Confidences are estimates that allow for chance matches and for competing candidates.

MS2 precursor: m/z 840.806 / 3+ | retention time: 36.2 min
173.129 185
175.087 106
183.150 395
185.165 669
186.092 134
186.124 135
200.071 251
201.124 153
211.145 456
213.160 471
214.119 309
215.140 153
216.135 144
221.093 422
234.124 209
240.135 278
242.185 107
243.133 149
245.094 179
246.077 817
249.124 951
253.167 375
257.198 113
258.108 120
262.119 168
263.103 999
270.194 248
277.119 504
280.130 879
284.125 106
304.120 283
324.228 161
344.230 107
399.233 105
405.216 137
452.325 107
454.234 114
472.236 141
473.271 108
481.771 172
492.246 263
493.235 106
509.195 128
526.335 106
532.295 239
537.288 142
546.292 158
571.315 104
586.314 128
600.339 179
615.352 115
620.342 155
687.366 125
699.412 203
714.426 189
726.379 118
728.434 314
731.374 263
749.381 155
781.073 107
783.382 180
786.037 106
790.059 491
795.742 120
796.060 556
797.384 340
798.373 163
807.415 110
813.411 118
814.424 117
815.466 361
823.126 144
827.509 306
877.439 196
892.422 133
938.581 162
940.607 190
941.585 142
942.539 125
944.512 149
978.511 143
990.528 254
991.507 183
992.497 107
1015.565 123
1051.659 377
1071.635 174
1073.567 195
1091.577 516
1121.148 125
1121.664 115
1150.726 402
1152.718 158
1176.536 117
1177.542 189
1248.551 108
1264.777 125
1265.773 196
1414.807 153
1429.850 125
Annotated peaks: 263.103 [y2-NH3]; 249.124 [a2]; 280.130 [y2]; 1091.577 [b9]; 277.119 [b2]; 492.246 [b4]; 731.374 [b6-H2O]; 990.528 [b8]; 877.439 [b7]; 1073.567 [b9-H2O]; 262.119 [y2-H2O]; 324.228 [internal-PLI]; 546.292 [b9 2+]; 749.381 [b6]; 620.342 [b5]; 1414.807 [b12]; 537.288 [b9-H2O 2+]; 405.216 [b3]; 1429.850 [y13]; 1121.148 [b20 2+]; 473.271 [internal-EKSK]; 452.325 [internal-PLIK]; 344.230 [internal-KSK]
Rank 1: FEKSKEQLTPLIKKAGTELVNF
Assignment confidence: 99%
Share of listed intensity explained: 30%
Backbone bonds with an ion: 10 of 21
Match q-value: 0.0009
Protein: Apolipoprotein A-II (APOA2, P02652)
Protein's organism: Homo sapiens
Order not fixed by the main ion series: F1-E2, P10-I12, K13-V20, N21-F22

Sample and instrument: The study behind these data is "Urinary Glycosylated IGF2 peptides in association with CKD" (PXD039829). Source species: Homo sapiens. Urine from two healthy volunteers and eight chronic kidney disease patients was analysed by CE-MS/MS to identify naturally occurring O-linked glycopeptides, mainly from IGF2. The design is a small discovery set, with associations tested in a separate large urinary peptide database. Sample details: material: urine; method: CE-MS/MS, Orbitrap Velos, positive mode, HCD. Prep note: protease digestion skipped.